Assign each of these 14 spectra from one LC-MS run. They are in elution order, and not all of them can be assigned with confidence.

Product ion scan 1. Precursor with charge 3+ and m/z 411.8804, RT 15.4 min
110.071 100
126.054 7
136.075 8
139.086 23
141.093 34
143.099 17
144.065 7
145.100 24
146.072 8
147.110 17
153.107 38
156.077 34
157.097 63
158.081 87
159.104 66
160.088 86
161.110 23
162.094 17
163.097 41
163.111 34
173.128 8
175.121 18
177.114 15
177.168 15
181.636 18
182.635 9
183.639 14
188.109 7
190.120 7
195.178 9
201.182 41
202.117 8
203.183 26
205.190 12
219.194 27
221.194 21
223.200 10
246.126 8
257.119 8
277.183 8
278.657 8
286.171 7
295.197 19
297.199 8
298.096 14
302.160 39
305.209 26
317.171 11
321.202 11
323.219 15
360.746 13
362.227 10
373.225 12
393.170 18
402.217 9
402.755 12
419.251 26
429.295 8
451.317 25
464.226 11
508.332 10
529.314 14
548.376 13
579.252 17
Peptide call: [+304.2054]-NHVDSMAR (0.50); else something unlisted (0.50)
Fragment annotation:
110.071: immonium H
175.121: y1
278.657: b2++
305.209: tag ion
419.251: b1
464.226: y4
579.252: y5

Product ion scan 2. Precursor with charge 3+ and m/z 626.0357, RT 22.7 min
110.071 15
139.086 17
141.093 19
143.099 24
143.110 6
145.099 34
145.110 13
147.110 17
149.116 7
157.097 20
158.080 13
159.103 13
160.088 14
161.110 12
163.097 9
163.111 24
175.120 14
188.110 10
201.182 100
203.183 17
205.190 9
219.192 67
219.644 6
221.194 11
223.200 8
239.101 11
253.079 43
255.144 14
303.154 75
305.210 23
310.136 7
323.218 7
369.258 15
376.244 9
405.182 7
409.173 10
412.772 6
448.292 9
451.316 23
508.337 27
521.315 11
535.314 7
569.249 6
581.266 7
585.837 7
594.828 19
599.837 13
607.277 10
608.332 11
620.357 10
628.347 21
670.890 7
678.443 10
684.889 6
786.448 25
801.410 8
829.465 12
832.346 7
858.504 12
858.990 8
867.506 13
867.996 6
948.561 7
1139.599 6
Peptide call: [+304.2054]-K[+304.2054]GTDASAEGK[+304.2054] (0.70); else something unlisted (0.30)
Fragment annotation:
305.210: tag ion
369.258: b1++
448.292: b3++
451.316: y1
508.337: y2
620.357: b7++

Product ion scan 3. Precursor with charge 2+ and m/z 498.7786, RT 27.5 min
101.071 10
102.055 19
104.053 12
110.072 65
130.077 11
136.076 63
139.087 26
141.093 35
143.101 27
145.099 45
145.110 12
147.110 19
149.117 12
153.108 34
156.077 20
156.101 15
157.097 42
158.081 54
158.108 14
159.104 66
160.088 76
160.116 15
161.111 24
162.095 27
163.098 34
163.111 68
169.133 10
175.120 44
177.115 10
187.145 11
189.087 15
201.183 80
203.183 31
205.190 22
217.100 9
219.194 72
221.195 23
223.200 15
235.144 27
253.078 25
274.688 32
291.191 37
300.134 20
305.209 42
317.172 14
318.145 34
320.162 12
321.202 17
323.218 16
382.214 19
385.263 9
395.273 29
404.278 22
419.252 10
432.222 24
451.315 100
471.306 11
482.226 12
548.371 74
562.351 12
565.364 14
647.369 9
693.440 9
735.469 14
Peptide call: unidentified

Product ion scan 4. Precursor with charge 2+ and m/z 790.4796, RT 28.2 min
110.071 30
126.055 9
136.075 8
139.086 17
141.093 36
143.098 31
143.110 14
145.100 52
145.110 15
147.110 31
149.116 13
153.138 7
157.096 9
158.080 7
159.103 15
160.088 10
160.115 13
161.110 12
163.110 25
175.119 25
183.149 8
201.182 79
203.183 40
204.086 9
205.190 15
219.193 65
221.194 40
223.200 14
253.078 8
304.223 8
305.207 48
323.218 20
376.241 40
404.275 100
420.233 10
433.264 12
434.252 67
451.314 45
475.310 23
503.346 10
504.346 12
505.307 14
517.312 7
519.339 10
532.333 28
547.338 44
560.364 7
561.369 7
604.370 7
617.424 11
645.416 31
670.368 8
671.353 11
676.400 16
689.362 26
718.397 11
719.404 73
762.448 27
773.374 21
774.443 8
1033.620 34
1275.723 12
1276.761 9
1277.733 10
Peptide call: unknown

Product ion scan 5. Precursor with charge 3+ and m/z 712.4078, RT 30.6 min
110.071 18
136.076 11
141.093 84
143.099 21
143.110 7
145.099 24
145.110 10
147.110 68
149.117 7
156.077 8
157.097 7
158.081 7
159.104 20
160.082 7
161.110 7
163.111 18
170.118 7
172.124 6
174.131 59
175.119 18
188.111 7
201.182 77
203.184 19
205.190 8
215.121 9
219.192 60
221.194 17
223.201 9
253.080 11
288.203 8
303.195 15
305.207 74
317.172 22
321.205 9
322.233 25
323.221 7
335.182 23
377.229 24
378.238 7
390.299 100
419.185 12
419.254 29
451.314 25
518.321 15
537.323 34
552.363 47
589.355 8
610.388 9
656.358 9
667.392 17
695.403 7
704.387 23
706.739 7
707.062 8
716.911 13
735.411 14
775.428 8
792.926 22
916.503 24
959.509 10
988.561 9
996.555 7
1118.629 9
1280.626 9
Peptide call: [+304.2054]-NVADAFK[+304.2054]DNTK[+304.2054] (0.90)
Modified residues: an iTRAQ 8-plex tag on the N-terminus, an iTRAQ 8-plex tag on K7 and an iTRAQ 8-plex tag on K11
From protein: cystathionine gamma-lyase (C7M84_006448, A0A423TEZ4)
Organism: Penaeus vannamei
Fragment annotation:
419.254: b1
451.314: y1
518.321: b2
552.363: y2
589.355: b3
704.387: b4
706.739: parent-NH3+++
735.411: b8++
775.428: b5

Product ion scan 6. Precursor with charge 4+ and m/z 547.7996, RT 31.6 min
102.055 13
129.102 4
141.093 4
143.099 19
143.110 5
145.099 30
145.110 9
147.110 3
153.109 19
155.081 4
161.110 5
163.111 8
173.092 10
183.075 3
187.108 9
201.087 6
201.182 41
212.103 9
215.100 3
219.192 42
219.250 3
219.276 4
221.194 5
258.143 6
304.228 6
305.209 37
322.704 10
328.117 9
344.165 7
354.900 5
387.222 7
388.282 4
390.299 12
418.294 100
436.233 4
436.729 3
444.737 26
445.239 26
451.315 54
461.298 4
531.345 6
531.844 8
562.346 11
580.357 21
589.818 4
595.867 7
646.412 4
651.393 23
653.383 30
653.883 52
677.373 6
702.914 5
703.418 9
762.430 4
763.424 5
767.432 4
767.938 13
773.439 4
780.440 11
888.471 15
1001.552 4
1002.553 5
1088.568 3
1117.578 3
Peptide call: no reliable match

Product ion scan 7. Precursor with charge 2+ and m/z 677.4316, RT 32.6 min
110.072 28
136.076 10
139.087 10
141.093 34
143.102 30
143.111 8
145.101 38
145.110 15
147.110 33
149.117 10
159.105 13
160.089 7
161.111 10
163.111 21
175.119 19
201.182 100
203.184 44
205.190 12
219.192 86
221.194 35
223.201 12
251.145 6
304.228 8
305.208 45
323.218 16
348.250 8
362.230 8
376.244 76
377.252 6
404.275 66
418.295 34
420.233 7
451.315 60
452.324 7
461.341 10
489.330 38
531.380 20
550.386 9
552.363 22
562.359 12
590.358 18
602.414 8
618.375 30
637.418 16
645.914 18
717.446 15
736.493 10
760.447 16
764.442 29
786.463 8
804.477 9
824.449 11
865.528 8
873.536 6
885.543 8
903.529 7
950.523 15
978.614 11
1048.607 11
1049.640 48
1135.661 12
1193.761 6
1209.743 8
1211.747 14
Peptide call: [+304.2054]-ALEVSVK[+304.2054] (0.90)
Modified residues: an iTRAQ 8-plex tag on the N-terminus and an iTRAQ 8-plex tag on K7
Fragment annotation:
348.250: a1
376.244: b1
451.315: y1
461.341: a2
489.330: b2
550.386: y2
618.375: b3
637.418: y3
717.446: b4
736.493: y4
786.463: b5-H2O
804.477: b5
865.528: y5
885.543: b6-H2O
903.529: b6
978.614: y6

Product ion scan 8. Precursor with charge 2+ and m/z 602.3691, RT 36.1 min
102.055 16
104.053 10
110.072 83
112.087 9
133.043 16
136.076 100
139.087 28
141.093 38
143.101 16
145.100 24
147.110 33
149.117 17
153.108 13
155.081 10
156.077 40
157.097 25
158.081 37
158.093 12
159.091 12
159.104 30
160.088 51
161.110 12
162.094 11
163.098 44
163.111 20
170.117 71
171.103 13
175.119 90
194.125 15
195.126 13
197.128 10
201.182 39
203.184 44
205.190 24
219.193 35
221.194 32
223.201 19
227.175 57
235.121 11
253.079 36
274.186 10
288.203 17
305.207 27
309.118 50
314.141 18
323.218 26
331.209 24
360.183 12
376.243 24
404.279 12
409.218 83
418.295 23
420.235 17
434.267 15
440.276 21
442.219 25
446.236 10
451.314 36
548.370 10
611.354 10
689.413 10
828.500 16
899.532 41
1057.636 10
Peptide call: [+304.2054]-AAIEVLQR (0.25); else something unlisted (0.75)
Fragment annotation:
102.055: immonium E
112.087: immonium R-NH3
158.093: y1-NH3
175.119: y1
376.243: b1
689.413: b4
828.500: y7

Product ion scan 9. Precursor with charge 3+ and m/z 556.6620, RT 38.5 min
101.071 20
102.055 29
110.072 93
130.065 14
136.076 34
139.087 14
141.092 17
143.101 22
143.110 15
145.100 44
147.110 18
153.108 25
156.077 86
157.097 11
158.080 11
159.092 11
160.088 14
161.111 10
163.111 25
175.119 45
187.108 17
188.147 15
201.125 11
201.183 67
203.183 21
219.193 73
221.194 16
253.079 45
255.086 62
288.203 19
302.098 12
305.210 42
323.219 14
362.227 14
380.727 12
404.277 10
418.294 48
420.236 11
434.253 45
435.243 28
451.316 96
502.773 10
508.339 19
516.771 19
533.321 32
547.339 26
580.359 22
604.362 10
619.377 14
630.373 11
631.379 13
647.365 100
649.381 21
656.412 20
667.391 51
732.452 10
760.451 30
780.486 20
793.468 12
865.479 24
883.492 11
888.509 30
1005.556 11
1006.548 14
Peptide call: [+304.2054]-LDNLQLSEK[+304.2054] (0.99)
Modified residues: an iTRAQ 8-plex tag on the N-terminus and an iTRAQ 8-plex tag on K9
From protein: Putative golgi-associated PDZ and coiled-coil motif-containing protein-like (C7M84_011534, A0A3R7SPX9)
Organism: Penaeus vannamei
Fragment annotation:
101.071: immonium Q
102.055: immonium E
305.210: tag ion
418.294: b1
451.316: y1
533.321: b2
580.359: y2
619.377: a3
647.365: b3
649.381: y3-H2O
667.391: y3
732.452: a4
760.451: b4
780.486: y4
888.509: b5

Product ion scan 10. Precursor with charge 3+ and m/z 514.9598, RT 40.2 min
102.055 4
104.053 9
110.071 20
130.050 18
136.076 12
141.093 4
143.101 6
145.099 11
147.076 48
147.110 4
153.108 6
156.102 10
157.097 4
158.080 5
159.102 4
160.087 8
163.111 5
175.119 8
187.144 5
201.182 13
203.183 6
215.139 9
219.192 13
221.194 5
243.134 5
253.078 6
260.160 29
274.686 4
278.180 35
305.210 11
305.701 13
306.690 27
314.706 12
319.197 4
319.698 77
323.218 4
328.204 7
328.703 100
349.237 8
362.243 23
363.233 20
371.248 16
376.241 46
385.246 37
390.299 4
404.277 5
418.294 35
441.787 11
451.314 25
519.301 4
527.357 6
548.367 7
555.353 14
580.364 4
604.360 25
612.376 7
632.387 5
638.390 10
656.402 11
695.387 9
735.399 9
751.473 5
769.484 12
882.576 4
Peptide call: unidentified

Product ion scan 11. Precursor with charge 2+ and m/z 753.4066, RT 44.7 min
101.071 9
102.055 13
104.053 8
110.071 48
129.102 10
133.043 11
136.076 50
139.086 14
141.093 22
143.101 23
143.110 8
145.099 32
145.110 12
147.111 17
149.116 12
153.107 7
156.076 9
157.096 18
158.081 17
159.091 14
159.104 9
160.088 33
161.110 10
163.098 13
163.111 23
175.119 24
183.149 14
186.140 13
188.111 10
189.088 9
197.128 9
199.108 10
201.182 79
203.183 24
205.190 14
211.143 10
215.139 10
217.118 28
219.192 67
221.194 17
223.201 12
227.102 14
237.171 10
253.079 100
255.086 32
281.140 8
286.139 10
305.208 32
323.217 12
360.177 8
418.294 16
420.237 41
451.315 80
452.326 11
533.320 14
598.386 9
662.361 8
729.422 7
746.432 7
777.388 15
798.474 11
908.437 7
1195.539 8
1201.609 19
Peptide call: [+304.2054]-DIEDMFK[+304.2054] (0.85); else something unlisted (0.15)
Modified residues: an iTRAQ 8-plex tag on the N-terminus and an iTRAQ 8-plex tag on K7
From protein: Protein kinase C and casein kinase substrate in neurons protein 2 (C7M84_007727, A0A3R7M5X2)
Organism: Penaeus vannamei
Fragment annotation:
102.055: immonium E
104.053: immonium M
305.208: tag ion
420.237: b1
451.315: y1
533.320: b2
598.386: y2
662.361: b3
729.422: y3
777.388: b4

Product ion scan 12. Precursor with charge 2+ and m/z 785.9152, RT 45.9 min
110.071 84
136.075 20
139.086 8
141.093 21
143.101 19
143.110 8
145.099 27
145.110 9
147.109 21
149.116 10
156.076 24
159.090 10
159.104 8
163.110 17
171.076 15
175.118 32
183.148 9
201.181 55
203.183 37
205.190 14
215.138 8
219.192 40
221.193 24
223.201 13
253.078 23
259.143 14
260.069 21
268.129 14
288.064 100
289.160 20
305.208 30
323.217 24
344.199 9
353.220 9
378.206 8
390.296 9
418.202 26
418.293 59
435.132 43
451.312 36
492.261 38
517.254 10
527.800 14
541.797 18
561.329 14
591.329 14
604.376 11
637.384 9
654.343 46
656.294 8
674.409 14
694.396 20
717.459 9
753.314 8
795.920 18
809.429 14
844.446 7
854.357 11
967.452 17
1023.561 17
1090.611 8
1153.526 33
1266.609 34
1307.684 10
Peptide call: [+304.2054]-LWLTGYDENR (0.90)
Modified residues: an iTRAQ 8-plex tag on the N-terminus
Fragment annotation:
136.075: immonium Y
159.090: immonium W
175.118: y1
289.160: y2
390.296: a1
418.202: y3
418.293: b1
604.376: b2
717.459: b3
753.314: y6
854.357: y7
967.452: y8
1153.526: y9

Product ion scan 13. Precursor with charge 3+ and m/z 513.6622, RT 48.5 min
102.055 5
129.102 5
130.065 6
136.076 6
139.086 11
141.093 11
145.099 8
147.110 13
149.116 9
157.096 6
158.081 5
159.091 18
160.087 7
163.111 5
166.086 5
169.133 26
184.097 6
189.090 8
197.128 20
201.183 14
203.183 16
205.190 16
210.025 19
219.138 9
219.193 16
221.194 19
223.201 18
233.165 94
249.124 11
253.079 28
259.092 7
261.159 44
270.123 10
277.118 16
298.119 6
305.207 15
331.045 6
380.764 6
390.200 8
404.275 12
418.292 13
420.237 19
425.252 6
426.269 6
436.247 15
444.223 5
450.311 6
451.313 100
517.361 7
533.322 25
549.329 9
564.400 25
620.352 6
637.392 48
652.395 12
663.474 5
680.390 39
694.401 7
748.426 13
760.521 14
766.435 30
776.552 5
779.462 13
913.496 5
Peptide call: [+304.2054]-DLFVPVIK[+304.2054] (0.95)
Modified residues: an iTRAQ 8-plex tag on the N-terminus and an iTRAQ 8-plex tag on K8
Fragment annotation:
380.764: y4++
420.237: b1
451.313: y1
533.322: b2
564.400: y2
652.395: a3
663.474: y3
680.390: b3
760.521: y4
779.462: b4

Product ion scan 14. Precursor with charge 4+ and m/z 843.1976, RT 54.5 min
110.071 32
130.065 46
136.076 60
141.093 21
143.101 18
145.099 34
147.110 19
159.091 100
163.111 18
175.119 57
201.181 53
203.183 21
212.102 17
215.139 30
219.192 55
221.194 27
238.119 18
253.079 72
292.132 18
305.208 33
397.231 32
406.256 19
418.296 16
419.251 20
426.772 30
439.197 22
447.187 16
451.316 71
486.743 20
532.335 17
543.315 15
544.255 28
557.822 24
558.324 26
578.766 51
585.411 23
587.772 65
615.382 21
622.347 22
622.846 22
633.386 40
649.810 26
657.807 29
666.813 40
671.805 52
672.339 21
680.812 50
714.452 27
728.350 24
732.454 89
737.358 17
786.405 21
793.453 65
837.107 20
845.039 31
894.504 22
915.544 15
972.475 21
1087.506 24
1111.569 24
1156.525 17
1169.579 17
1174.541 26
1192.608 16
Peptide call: [+304.2054]-NITVPGYENGNFVGPTILADVTPNMK[+304.2054] (0.90)
Modified residues: an iTRAQ 8-plex tag on the N-terminus and an iTRAQ 8-plex tag on K26
From protein: Probable methylmalonate-semialdehyde/malonate-semialdehyde dehydrogenase [acylating], mitochondrial (C7M84_007473, A0A423TC54)
Organism: Penaeus vannamei
Fragment annotation:
136.076: immonium Y
397.231: y4++
419.251: b1
447.187: internal PGYE
451.316: y1
532.335: b2
615.382: b3-H2O
633.386: b3
714.452: b4-H2O
732.454: b4
793.453: y4
894.504: y5

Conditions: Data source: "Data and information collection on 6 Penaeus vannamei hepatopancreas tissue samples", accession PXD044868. Species sampled: Penaeus vannamei. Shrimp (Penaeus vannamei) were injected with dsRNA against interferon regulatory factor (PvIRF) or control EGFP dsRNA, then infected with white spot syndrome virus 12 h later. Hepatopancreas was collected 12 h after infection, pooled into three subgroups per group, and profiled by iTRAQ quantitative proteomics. Recorded for this sample: material: hepatopancreas; treatment: white spot syndrome virus infection; time: 12 h post infection. Proteolysis: trypsin. The experiment used Q Exactive HF as its mass spectrometer.